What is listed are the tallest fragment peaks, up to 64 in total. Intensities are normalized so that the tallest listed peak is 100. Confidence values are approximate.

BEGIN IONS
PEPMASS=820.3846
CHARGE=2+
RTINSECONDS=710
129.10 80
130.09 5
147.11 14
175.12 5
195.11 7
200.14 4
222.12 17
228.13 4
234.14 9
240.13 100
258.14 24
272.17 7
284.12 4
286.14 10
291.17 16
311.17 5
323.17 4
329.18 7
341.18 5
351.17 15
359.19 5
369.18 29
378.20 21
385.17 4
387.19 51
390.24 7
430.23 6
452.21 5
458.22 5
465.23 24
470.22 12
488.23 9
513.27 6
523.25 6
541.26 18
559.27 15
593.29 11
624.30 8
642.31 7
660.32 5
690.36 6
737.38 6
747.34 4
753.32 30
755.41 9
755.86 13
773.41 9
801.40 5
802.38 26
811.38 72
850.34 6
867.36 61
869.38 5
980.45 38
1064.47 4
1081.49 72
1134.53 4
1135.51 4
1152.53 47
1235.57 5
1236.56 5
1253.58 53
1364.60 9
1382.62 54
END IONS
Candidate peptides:
* EKETATLNC[Carbamidomethyl]QSSGSK, probability 0.99
Calculated monoisotopic mass: 1638.7519 Da; Explained intensity: 83%; Bond coverage: 14 of 14; Protein's organism: Mus musculus; Observed mass: 1638.755 Da; Residues the ladder does not order: none
Peaks accounted for: y1+ (147.11) | y2+ (234.14) | y3+ (291.17) | y4+ (378.20) | y5+ (465.23) | y6+ (593.29) | y7+ (753.32) | y8+ (867.36) | y9+ (980.45) | y10+ (1081.49) | y11+ (1152.53) | y12+ (1253.58) | y13+ (1382.62) | y14++ (755.86) | b2+ (258.14) | b3+ (387.19) | b4+ (488.23) | b5+ (559.27) | b6+ (660.32) | b7+ (773.41) | y1-H2O+ (129.10) | y1-NH3+ (130.09) | y8-NH3+ (850.34) | y10-NH3+ (1064.47) | y11-H2O+ (1134.53) | y11-NH3+ (1135.51) | y12-H2O+ (1235.57) | y12-NH3+ (1236.56) | y13-H2O+ (1364.60) | b2-H2O+ (240.13) | b3-H2O+ (369.18) | b4-H2O+ (470.22) | b6-H2O+ (642.31) | a3+ (359.19) | precursor-H2O++ (811.38) | int. LN-CO (200.14) | int. LN (228.13) | int. TLN-H2O (311.17) | int. TLN (329.18) | int. KETA (430.23)

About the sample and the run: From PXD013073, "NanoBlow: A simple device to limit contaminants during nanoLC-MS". The sample analysed here came from Mus musculus. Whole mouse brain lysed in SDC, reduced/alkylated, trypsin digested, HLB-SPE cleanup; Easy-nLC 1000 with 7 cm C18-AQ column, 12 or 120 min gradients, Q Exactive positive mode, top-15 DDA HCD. Recorded for this sample: material: brain tryptic digest; dose: 500 ng peptide injected. Cleaved with trypsin. Acquisition: HCD on Q Exactive.